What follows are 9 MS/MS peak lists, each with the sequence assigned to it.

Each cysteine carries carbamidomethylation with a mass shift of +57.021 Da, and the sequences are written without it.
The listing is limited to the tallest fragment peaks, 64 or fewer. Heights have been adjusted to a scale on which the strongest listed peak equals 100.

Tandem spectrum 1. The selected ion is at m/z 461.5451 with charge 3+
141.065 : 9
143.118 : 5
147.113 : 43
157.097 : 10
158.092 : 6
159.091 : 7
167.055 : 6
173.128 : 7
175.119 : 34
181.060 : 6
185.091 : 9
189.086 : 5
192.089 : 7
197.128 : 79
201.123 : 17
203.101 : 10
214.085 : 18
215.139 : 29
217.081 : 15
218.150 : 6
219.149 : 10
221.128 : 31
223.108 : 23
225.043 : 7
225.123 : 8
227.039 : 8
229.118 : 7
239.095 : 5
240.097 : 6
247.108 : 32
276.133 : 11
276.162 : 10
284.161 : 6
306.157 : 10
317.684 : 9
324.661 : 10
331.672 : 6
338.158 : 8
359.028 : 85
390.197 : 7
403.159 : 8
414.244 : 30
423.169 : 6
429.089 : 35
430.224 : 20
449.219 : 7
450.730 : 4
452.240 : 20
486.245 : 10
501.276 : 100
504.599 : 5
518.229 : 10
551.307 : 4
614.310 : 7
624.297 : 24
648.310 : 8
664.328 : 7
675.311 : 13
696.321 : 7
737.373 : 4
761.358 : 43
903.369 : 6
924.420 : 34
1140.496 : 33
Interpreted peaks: 147.113 = y1 +K, 218.150 = y2 +A, 624.297 = y5 +DYQ, 761.358 = y6 +H, 924.420 = y7 +Y, 1140.496 = y9 +SE, 201.123 = y2-NH3, 518.229 = y8-H2O^2+, 225.123 = b2-H2O, 215.139 = a2
Candidate: ELSEYHDYQAK
How sure: confident, 99%
Backbone bonds with an ion: 6 of 10
Protein match: ANK_REP_REGION domain-containing protein (CELE_F45F2.10, Q22974)
Precursor neutral mass: 1381.613 Da
Stretches of unproven order: E1-L2, S3-E4, D7-Q9

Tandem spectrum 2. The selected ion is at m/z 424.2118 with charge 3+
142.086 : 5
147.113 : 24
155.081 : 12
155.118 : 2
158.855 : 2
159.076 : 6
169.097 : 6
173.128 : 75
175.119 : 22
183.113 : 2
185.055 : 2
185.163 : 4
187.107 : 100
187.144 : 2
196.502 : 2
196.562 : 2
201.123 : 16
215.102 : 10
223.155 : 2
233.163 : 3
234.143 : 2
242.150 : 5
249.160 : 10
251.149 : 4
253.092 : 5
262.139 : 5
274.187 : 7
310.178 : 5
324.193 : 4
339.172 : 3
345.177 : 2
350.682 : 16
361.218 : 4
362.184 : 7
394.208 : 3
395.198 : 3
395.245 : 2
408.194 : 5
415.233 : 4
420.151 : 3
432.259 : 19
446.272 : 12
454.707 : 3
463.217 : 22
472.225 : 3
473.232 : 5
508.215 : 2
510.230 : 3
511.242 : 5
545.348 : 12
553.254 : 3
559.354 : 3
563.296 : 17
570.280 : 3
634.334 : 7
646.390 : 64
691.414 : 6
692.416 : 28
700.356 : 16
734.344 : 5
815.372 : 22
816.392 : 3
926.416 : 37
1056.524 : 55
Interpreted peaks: 175.119 = y1 +R, 274.187 = y2 +V, 361.218 = y3 +S, 432.259 = y4 +A, 563.296 = y5 +M, 700.356 = y6 +H, 350.682 = y6^2+, 408.194 = y7^2+ +D, 472.225 = y8^2+ +Q, 1056.524 = y9 +I, 215.102 = b2 +DV, 415.233 = y4-NH3, 926.416 = y8-NH3, 463.217 = y8-H2O^2+, 310.178 = b3-H2O, 187.107 = a2, 159.076 = int. AS, 242.150 = int. IQ, 253.092 = int. DH
Candidate: DVIQDHMASVR
How sure: confident, 99%
Backbone bonds with an ion: 9 of 10
Protein match: Cullin-3 (cul-3, Q17391)
Precursor neutral mass: 1269.614 Da
Stretches of unproven order: D1-V2

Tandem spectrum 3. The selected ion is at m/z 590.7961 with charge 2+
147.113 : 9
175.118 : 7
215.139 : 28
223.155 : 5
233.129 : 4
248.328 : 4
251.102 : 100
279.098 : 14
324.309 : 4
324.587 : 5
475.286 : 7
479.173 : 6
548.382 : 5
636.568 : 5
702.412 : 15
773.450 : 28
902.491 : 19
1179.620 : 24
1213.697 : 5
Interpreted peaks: 147.113 = y1 +K, 475.286 = y4 +TQV, 702.412 = y6 +LN, 773.450 = y7 +A, 902.491 = y8 +E, 279.098 = b2 +DY, 479.173 = b4 +EA, 251.102 = a2
Candidate: DYEALNTQVK
How sure: confident, 99%
Backbone bonds with an ion: 5 of 9
Protein match: SH3 domain-containing GRB2-like protein (dnbp-1, G5ECK4)
Precursor neutral mass: 1179.578 Da
Stretches of unproven order: D1-Y2, L5-N6, T7-V9

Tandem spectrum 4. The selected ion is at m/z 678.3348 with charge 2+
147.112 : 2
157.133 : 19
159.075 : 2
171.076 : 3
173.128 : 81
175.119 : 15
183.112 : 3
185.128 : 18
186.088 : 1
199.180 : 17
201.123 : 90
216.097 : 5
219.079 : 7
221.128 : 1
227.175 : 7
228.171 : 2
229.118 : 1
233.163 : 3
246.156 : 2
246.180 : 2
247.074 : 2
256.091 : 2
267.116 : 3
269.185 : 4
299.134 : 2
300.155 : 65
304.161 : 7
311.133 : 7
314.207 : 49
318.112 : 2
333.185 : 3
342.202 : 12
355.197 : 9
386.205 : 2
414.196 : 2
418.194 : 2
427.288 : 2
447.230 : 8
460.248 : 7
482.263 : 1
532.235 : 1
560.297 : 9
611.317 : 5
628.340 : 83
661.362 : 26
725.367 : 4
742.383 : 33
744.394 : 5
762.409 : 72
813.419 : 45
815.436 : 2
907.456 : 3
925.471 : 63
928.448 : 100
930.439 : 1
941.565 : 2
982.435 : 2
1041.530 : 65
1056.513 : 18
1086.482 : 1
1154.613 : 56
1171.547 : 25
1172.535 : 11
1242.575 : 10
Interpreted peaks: 175.119 = y1 +R, 333.185 = y3 +AS, 447.230 = y4 +N, 661.362 = y6 +TL, 762.409 = y7 +T, 925.471 = y8 +Y, 1056.513 = y9 +M, 1171.547 = y10 +D, 1242.575 = y11 +A, 185.128 = b2 +LA, 300.155 = b3 +D, 744.394 = y7-H2O, 907.456 = y8-H2O, 157.133 = a2, 318.112 = int. ADM, 386.205 = int. LNAS
Candidate: LADMYTTLNASR
How sure: confident, 99%
Backbone bonds with an ion: 9 of 11
Protein match: Isovaleryl-CoA dehydrogenase, mitochondrial (ivd-1, G5EEH6)
Precursor neutral mass: 1354.655 Da
Stretches of unproven order: T7-L8, A10-S11

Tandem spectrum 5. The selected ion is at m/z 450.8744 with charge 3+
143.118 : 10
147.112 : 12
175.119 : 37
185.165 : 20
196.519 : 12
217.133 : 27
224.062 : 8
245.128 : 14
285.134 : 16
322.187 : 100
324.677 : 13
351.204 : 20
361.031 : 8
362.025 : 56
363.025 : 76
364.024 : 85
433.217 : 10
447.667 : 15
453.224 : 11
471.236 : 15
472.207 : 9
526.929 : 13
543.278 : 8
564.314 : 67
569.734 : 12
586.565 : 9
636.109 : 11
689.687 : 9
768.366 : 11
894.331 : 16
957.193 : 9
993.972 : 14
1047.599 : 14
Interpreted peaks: 175.119 = y1 +R, 472.207 = y3 +HC, 894.331 = y6 +FCD, 447.667 = y6^2+, 569.734 = y8^2+ +PF, 185.165 = a2
Candidate: VLPFFCDHCR
How sure: fairly confident, 90%
Backbone bonds with an ion: 4 of 9
Protein match: Uncharacterized protein R07G3.7 (R07G3.7, Q09424)
Precursor neutral mass: 1349.601 Da
Stretches of unproven order: V1-L2, P3-F4, F5-D7, H8-C9

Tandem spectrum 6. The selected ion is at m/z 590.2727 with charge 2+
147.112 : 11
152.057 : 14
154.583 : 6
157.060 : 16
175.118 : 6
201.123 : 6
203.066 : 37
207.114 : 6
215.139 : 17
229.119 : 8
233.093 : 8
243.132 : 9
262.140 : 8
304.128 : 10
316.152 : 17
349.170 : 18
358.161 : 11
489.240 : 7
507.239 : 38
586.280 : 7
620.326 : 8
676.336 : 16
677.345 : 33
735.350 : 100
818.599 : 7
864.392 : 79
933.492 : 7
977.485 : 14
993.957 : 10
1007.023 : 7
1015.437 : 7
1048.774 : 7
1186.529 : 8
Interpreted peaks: 147.112 = y1 +K, 262.140 = y2 +D, 349.170 = y3 +S, 507.239 = y5 +SA, 620.326 = y6 +L, 735.350 = y7 +D, 864.392 = y8 +E, 977.485 = y9 +L, 489.240 = y9^2+, 203.066 = b2 +SD, 316.152 = b3 +L, 201.123 = int. LS, 215.139 = int. LE-CO, 229.119 = int. DL, 243.132 = int. LE, 358.161 = int. DLE
Candidate: SDLEDLSASDK
How sure: confident, 99%
Backbone bonds with an ion: 8 of 10
Protein match: GST N-terminal domain-containing protein (faxc-1, Q9NA74)
Precursor neutral mass: 1178.531 Da
Stretches of unproven order: S1-D2, S7-A8

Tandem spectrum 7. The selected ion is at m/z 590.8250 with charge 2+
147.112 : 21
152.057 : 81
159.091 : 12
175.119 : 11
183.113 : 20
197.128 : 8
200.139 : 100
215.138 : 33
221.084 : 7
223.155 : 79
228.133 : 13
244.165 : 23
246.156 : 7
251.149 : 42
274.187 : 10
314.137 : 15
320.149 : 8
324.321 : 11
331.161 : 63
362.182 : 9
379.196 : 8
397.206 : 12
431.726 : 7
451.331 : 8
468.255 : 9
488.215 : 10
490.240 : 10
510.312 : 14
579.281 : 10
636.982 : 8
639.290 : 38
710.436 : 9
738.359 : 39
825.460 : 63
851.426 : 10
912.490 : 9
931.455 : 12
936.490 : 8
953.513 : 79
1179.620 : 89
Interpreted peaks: 175.119 = y1 +R, 274.187 = y2 +V, 510.312 = y4 +HV, 710.436 = y6 +SL, 825.460 = y7 +D, 953.513 = y8 +Q, 228.133 = b2 +NL, 936.490 = y8-NH3, 468.255 = y8-H2O^2+, 200.139 = a2
Candidate: NLQDSLHVVR
How sure: confident, 99%
Backbone bonds with an ion: 6 of 9
Protein match: T-complex protein 1 subunit gamma (cct-3, Q9N4J8)
Precursor neutral mass: 1179.635 Da
Stretches of unproven order: N1-L2, S5-L6, H7-V8

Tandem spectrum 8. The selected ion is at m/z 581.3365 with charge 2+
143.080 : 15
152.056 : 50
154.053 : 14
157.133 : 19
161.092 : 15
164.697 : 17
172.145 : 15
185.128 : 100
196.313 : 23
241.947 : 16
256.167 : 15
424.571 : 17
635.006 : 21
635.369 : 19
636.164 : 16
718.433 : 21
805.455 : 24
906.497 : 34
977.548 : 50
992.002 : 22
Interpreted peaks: 718.433 = y6, 805.455 = y7 +S, 906.497 = y8 +T, 977.548 = y9 +A, 185.128 = b2 +LA, 256.167 = b3 +A, 157.133 = a2, 143.080 = int. AA
Candidate: LAATSLMSVLR
How sure: fairly confident, 90%
Backbone bonds with an ion: 4 of 10
Protein match: Monensin-resistant homolog 2 (mon-2, Q19338)
Precursor neutral mass: 1160.658 Da
Stretches of unproven order: L1-A2, L6-R11

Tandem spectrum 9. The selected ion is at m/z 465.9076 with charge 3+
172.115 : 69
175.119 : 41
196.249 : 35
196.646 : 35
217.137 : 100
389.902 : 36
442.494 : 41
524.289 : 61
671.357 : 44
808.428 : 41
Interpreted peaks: 175.119 = y1 +R, 524.289 = y4 +FTT, 671.357 = y5 +F, 217.137 = a2
Candidate: MIETLHFFTTR
How sure: fairly confident, 90%
Backbone bonds with an ion: 3 of 10
Protein match: Fatty acyl-CoA reductase (fard-1, Q9TZL9)
Precursor neutral mass: 1394.701 Da
Stretches of unproven order: M1-H6, F8-T10

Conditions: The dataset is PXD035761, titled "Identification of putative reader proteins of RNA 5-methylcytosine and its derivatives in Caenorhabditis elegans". The biological source of the sample is Caenorhabditis elegans. RNA pulldown study to find proteins that read 5-methylcytosine (m5C) and its oxidised derivatives (hm5C, hm5Cm, f5C) in C. elegans. Biotinylated RNA baits carrying modified cytosines in single-strand, double-strand and loop contexts were incubated with whole-worm lysates from gravid adults, with beads-only and unmodified-C baits as controls, in biological triplicate. Whole-worm lysate pulldown with biotinylated modified RNA baits; TCEP reduction, iodoacetamide alkylation, Lys-C/trypsin digestion, C18 desalting; nano RP-LC (50 cm EASY-Spray C18, 4 h gradient) on Q Exactive, DDA top-15 HCD; MaxQuant, iBAQ. The peptides result from digestion with trypsin. Tandem mass spectra were obtained on Q Exactive. Charge deconvolution was applied to those fragments whose charge was readable.